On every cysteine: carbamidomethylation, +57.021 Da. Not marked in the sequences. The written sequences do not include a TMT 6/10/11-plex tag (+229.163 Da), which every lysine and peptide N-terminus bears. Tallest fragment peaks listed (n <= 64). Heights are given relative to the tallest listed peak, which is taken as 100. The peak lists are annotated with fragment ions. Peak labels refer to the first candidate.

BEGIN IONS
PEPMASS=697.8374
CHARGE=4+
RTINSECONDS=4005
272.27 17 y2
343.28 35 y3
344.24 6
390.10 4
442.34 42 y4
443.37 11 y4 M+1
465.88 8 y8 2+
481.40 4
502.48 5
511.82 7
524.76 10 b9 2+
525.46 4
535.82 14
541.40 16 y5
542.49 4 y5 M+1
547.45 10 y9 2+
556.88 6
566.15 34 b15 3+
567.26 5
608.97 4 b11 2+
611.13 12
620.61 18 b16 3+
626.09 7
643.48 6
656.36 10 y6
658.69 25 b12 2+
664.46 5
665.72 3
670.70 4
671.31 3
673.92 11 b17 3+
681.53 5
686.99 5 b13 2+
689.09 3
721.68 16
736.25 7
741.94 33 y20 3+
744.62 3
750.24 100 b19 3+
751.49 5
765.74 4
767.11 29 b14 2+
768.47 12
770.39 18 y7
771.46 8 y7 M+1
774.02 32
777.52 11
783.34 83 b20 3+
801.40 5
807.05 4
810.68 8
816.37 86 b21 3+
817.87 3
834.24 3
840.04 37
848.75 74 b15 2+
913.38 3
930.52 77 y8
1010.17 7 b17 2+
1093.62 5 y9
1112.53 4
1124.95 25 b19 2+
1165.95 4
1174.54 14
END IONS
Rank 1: HGAAPDGGRPAVGCYYCNDVVAPR (confidence 0.99)
Modifications: only the fixed ones; Chemical formula: C116[13C]4H183N36[15N]O36S2; Calculated mass: 2787.3172 Da; Error: +1.2 ppm; Taxon: Paratrimastix pyriformis; Observed mass: 2787.320 Da

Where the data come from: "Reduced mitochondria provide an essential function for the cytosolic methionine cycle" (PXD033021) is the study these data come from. This one is from Paratrimastix pyriformis. Sample details: material: cells; tmt channels: differential centrifugation subcellular fractions (LOPIT). Proteins were digested with trypsin. Acquisition details: instrument Orbitrap Fusion, fragmentation CID. MS2 resolution: low (0.5 m/z tolerance).